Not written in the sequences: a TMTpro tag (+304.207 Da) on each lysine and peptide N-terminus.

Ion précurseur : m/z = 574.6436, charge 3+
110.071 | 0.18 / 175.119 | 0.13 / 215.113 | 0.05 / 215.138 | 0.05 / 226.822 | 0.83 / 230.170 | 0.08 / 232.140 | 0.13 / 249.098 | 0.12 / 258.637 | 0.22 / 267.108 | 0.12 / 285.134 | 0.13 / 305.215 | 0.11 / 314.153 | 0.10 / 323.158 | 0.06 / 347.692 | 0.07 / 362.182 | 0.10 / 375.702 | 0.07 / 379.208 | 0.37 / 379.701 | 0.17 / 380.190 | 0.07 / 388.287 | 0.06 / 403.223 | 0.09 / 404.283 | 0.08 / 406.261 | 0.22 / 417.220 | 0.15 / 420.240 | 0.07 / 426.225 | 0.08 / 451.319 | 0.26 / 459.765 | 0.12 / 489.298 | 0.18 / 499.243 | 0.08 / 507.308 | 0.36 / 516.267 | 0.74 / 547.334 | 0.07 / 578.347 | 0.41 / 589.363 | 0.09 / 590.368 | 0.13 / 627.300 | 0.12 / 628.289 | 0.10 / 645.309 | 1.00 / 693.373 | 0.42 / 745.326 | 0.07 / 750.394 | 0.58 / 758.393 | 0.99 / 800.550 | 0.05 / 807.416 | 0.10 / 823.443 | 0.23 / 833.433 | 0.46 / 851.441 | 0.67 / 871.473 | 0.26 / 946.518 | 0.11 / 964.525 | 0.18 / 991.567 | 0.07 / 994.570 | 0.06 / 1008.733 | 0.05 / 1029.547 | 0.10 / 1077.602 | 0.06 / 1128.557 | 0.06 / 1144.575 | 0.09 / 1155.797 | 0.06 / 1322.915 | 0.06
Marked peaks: 175.119 y_1, 232.140 y_2, 379.208 y_3, 516.267 y_4, 258.637 y_4++, 645.309 y_5, 323.158 y_5++, 758.393 y_6, 379.701 y_6++, 871.473 y_7, 1029.547 y_9, 1144.575 y_10, 406.261 b_1, 507.308 b_2, 578.347 b_3, 693.373 b_4, 750.394 b_5, 851.441 b_6, 964.525 b_7, 1077.602 b_8, 215.113 y_2-NH3, 362.182 y_3-NH3, 499.243 y_4-NH3, 627.300 y_5-H2O, 628.289 y_5-NH3, 314.153 y_5-H2O++, 489.298 b_2-H2O, 833.433 b_6-H2O, 946.518 b_7-H2O, 823.443 a_6, 215.138 internal TL, 249.098 internal EH-H2O, 267.108 internal EH, 285.134 internal HF, 380.190 internal IEH, 110.071 immonium H, 305.215 tag ion
Ranked matches: {"TTADGTLIEHFGR": "secure"}
Precursor neutral mass: 1720.909 Da

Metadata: Proteolysis was carried out with trypsin. Instrument: Orbitrap Fusion Lumos.